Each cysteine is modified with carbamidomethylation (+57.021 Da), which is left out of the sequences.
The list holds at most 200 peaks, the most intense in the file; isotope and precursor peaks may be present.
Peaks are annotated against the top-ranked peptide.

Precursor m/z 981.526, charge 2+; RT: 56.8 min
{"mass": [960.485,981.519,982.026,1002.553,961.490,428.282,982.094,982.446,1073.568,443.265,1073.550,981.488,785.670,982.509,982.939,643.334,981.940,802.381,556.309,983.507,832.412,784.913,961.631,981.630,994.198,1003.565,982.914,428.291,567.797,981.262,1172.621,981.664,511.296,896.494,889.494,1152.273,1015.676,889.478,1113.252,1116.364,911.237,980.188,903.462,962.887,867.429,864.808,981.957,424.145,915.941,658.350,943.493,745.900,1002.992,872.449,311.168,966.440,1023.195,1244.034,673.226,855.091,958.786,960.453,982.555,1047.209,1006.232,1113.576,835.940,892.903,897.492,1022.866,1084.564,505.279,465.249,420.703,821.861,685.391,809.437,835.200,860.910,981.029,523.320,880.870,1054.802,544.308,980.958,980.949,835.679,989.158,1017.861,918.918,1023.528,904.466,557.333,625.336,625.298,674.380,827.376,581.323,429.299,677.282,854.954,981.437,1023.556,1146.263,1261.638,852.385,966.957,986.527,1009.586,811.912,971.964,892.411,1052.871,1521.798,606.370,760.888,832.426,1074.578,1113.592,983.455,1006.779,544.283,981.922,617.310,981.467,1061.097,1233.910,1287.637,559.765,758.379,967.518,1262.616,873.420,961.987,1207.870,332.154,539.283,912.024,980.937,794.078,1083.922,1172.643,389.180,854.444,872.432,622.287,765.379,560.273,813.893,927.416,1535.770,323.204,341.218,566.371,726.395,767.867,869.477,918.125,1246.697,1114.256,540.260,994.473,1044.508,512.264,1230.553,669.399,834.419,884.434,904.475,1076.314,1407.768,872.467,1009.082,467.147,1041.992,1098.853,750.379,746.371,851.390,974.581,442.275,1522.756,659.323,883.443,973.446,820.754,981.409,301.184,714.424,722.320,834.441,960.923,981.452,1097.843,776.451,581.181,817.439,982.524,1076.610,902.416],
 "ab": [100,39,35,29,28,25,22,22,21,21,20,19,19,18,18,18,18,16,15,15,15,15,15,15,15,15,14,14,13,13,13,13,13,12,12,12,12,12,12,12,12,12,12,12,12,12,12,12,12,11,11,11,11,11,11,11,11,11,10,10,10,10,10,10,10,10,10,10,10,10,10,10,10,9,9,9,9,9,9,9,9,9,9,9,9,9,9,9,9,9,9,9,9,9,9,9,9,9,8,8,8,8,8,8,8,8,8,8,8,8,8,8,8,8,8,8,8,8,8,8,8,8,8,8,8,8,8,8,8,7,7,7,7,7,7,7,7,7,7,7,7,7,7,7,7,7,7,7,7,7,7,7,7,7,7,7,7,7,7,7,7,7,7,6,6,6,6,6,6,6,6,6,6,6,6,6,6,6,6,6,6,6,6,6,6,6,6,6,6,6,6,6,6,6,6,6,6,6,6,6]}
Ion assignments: a3 at 301.184, b3-H2O at 311.168, internal LIN at 341.218, y4 at 428.291, b4 at 442.275, b5-NH3 at 539.283, b5 at 556.309, y5 at 557.333, b6-H2O at 625.336, b6 at 643.334, y7 at 685.391, y15²⁺ at 760.888, y16²⁺ at 817.439, y8 at 832.426, b8-NH3 at 872.449, b8 at 889.478, y9 at 903.462, y9 M+1 at 904.466, y10 at 960.485, y10 M+1 at 961.490, p²⁺ at 981.519, b9 at 1002.553, b9 M+1 at 1003.565, y11 at 1073.568, y11 M+1 at 1074.578, b11-NH3 at 1113.592, y12 at 1172.621
Best candidate: NTLINSFVIGAM[Oxidation]GAEPALK
Assignment confidence: secure
Alternatives: none found
Molecular formula: C87H144N22O27S | Calculated mass: 1961.0292 Da | Share of listed intensity explained: 21% | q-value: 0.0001 | Protein match: DRTGG domain-containing protein (NEF87_001704, A0ABY6HSH7) | Taxon: Candidatus Lokiarchaeum | Neutral mass: 1961.037 Da | Order taken from the database: N1-L3, G13-A14, P16-K19

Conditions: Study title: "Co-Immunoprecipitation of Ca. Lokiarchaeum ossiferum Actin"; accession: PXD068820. The sample under study is from Candidatus Lokiarchaeum ossiferum. Recorded for this sample: material: formaldehyde-crosslinked cell lysate; treatment: anti-Lokiactin antibody pull-down; extract: immunoprecipitation, on-bead digest. Digestion enzyme: trypsin. The experiment used timsTOF HT as its mass spectrometer.